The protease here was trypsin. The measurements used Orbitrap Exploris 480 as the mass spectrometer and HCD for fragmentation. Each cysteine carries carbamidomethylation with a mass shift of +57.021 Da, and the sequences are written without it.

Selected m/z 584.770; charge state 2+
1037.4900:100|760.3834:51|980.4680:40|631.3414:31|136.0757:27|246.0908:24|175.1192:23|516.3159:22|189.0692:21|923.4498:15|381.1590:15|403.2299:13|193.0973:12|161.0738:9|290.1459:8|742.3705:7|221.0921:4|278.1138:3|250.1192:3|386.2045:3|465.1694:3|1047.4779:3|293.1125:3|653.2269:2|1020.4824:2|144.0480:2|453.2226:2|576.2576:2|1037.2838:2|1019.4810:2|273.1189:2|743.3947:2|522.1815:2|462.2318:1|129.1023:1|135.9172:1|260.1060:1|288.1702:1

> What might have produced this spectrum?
{"MGGYEDILDR": "almost certain"}

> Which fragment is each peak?
ion	m/z
imm. Y	136.0757
a2	161.0738
y1	175.1192
b2	189.0692
GY-CO internal	193.0973
GY internal	221.0921
b3	246.0908
y2-NH3	273.1189
GGY internal	278.1138
y2	290.1459
YE internal	293.1125
y3-NH3	386.2045
y3	403.2299
y7-H2O(2+)	453.2226
y7(2+)	462.2318
y4	516.3159
p-NH3(2+)	576.2576
y5	631.3414
b6	653.2269
y6-H2O	742.3705
y6	760.3834
y7	923.4498
y8	980.4680
y9-H2O	1019.4810
y9-H2O M+1	1020.4824
y9	1037.4900

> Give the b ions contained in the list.
b2, b3 and b6.

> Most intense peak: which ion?
m/z 1037.4900 = y9; the last 9 residues (GGYEDILDR), charge 1+.

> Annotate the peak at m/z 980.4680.
The signal at m/z 980.4680 corresponds to y8, namely the last 8 residues (GYEDILDR), charge 1+.